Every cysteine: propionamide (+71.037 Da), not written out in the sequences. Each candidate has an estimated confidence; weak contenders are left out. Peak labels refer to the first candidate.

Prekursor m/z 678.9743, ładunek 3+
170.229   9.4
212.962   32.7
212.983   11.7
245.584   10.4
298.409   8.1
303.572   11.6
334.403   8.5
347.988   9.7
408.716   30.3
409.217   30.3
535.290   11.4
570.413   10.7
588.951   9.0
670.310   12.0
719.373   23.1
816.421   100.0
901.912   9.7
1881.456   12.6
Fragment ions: 535.290 y4; 719.373 y6 +PS; 816.421 y7 +P; 408.716 y7^2+; 409.217 y7^2+ isotope
Peptide: SYQM(ox)TNYESVPPSPQYK
Match confidence: low

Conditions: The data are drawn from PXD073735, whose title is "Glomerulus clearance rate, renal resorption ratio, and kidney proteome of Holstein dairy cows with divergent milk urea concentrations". Taxon: Bos taurus. Experimental condition: strain: German Holstein; material: kidney cortex and medulla; medium: total mixed ration, 15% crude protein. Protein digestion was performed with trypsin. The measurements were made on Q Exactive HF.